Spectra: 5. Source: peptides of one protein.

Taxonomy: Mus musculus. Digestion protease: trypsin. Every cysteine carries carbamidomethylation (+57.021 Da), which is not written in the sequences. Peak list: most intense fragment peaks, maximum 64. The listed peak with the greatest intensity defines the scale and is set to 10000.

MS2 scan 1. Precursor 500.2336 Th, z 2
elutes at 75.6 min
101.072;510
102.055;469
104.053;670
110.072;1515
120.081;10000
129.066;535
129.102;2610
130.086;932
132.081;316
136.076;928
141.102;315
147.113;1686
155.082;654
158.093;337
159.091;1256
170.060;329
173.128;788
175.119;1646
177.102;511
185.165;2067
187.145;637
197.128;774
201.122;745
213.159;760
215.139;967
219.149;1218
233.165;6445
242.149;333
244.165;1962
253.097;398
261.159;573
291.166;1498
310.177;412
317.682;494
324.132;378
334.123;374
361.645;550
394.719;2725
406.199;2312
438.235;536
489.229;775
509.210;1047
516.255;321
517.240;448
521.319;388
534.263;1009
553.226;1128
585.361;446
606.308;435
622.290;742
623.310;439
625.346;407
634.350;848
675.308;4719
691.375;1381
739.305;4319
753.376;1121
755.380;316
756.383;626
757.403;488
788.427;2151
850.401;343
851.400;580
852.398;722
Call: FIWM(ox)DGSK - 99%
Ion assignments: 104.053: imm. M; 120.081: imm. F; 129.102: y1-H2O; 130.086: y1-NH3; 147.113: y1; 159.091: imm. W; 233.165: a2; 261.159: b2; 291.166: y3; 334.123: int(WM(ox)); 361.645: y6-NH3++; 489.229: y5-CH4SO; 553.226: y5; 675.308: y6-CH4SO; 739.305: y6; 852.398: y7
Apparently also in the isolation window: LVPGPVFGSK, 2+, precursor 500.79. Ions: 213.159: b2; 438.235: y4; 634.350: y6; 691.375: y7; 788.427: y8

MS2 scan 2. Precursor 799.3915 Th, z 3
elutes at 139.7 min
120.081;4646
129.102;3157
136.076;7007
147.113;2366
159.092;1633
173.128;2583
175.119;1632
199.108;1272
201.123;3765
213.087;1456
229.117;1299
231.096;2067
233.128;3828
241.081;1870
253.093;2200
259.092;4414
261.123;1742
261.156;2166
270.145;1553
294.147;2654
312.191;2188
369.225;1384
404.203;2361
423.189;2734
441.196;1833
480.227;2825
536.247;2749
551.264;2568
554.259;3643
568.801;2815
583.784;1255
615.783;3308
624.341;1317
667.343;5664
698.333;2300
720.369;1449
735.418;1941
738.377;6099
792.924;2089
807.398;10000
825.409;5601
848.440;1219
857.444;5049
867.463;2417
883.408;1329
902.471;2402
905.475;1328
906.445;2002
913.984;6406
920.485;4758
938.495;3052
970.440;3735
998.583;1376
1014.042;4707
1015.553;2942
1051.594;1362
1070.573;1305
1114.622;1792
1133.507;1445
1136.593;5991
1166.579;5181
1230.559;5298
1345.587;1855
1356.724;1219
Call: DHTSLLASILDPYSNAFAWM(ox)K - 99%
Ion assignments: 120.081: imm. F; 129.102: y1-H2O; 136.076: imm. Y; 147.113: y1; 159.092: imm. W; 173.128: int(SL-CO); 201.123: int(SL); 213.087: int(DP); 229.117: int(LD); 233.128: int(PY-CO); 253.093: b2; 261.123: int(PY); 294.147: y2; 404.203: b8-H2O++; 480.227: y3; 536.247: b5-H2O; 551.264: y4; 554.259: b5; 583.784: y10-CH4SO++; 615.783: y10++; 667.343: b6; 698.333: y5; 720.369: b7-H2O; 738.377: b7; 807.398: b8-H2O; 825.409: b8; 883.408: y7; 906.445: y8-CH4SO; 920.485: b9-H2O; 938.495: b9; 970.440: y8; 1133.507: y9; 1230.559: y10; 1345.587: y11
Apparently also in the isolation window: EEISLLEDLNQVIENRLENK, 3+, precursor 800.09. Ions: 259.092: b2; 261.156: y2; 902.471: y7; 1015.553: y8; 1114.622: y9; 1356.724: y11

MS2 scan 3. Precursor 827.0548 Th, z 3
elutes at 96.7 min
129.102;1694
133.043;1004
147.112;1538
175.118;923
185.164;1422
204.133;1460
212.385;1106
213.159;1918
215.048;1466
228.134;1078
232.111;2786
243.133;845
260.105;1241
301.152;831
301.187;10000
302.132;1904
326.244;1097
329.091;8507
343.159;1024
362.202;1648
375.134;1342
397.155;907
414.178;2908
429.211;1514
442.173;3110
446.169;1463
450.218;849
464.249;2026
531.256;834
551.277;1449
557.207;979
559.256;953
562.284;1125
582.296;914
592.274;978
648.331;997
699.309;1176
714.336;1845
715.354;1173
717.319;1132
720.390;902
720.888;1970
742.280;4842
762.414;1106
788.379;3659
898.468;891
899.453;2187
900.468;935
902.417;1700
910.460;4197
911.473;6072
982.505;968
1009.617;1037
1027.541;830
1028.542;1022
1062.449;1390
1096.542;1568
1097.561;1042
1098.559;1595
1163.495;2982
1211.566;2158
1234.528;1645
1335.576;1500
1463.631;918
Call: CVDALSAISVQTATCNPEAESQK - 99%
Ion assignments: 129.102: y1-H2O; 133.043: a1; 147.112: y1; 232.111: a2; 260.105: b2; 301.152: int(QTA); 362.202: y3; 375.134: b3; 446.169: b4; 531.256: a5; 559.256: b5; 562.284: y5; 699.309: b7-H2O; 717.319: b7; 788.379: y7; 902.417: y8; 1062.449: y9; 1163.495: y10; 1234.528: y11; 1335.576: y12; 1463.631: y13
Apparently also in the isolation window: LVLEVAQHLGESTVR, 2+, precursor 825.96. Ions: 175.118: y1; 213.159: b2; 326.244: b3; 648.331: y6; 898.468: y8; 1097.561: y10

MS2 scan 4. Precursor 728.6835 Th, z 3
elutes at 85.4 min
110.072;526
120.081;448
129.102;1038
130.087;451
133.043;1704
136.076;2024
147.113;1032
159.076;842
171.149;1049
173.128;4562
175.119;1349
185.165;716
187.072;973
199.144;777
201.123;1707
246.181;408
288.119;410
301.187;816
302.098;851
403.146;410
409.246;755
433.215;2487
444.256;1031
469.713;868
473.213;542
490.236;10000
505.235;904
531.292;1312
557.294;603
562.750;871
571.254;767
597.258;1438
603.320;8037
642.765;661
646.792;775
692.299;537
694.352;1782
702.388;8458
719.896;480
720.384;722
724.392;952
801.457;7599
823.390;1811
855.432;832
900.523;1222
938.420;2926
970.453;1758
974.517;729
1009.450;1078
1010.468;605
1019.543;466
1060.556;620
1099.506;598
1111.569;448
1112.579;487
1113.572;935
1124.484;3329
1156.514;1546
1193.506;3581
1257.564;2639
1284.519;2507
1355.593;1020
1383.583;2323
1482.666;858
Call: RSSLSYEDADCVVVIGGNSR - 99%
Ion assignments: 133.043: imm. C(cam); 136.076: imm. Y; 159.076: int(DA-CO); 171.149: int(VV-CO); 175.119: y1; 187.072: int(DA); 199.144: int(VV); 302.098: int(DAD); 433.215: y4; 444.256: b4; 469.713: b8++; 473.213: y5-NH3; 490.236: y5; 505.235: b9++; 531.292: b5; 562.750: b10++; 603.320: y6; 642.765: b11++; 692.299: b12++; 694.352: b6; 702.388: y7; 801.457: y8; 823.390: b7; 900.523: y9; 938.420: b8; 1009.450: b9; 1060.556: y10; 1124.484: b10; 1284.519: b11; 1355.593: a12; 1383.583: b12
Apparently also in the isolation window: SITGEDMSDIYVK, 2+, precursor 729.34. Ions: 147.113: y1; 201.123: b2; 246.181: y2; 409.246: y3; 724.392: y6; 855.432: y7; 970.453: y8; 1156.514: y10; 1257.564: y11

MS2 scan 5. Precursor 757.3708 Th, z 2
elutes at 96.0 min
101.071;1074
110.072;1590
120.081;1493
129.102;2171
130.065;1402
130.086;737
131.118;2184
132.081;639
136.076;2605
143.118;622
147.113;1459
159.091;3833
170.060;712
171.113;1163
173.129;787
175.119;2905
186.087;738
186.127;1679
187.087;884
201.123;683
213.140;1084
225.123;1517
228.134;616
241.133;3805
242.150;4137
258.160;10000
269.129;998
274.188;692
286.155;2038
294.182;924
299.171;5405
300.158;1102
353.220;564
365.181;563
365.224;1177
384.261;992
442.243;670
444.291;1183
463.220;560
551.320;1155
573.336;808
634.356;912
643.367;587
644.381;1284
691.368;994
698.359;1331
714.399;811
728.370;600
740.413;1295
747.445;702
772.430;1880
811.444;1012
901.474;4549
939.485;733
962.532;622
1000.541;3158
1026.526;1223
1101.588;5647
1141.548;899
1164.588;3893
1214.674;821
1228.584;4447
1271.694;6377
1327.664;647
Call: WVSDSQIM(ox)SVAFK - 99%
Ion assignments: 101.071: imm. Q; 120.081: imm. F; 129.102: y1-H2O; 130.086: y1-NH3; 147.113: y1; 159.091: imm. W; 258.160: a2; 286.155: b2; 294.182: y2; 365.224: y3; 551.320: y5; 634.356: y6-CH4SO; 698.359: y6; 747.445: y7-CH4SO; 811.444: y7; 939.485: y8; 962.532: y9-CH4SO; 1026.526: y9; 1141.548: y10; 1164.588: y11-CH4SO; 1228.584: y11; 1327.664: y12
Apparently also in the isolation window: IQGLTVEQAEAVVR, 2+, precursor 756.92. Ions: 175.119: y1; 242.150: b2; 274.188: y2; 299.171: b3; 444.291: y4; 573.336: y5; 772.430: y7; 901.474: y8; 1000.541: y9; 1101.588: y10; 1214.674: y11; 1271.694: y12

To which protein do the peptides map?
Macrophage mannose receptor 1 (Mrc1, Q61830).

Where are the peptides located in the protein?
CVDALSAISVQTATCNPEAESQK (35-57), WVSDSQIMSVAFK (60-72), FIWMDGSK (872-879), RSSLSYEDADCVVVIGGNSR (1041-1060), DHTSLLASILDPYSNAFAWMK (1124-1144).

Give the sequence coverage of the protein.
The sequence coverage is 85 of 1456 residues, equal to 6%.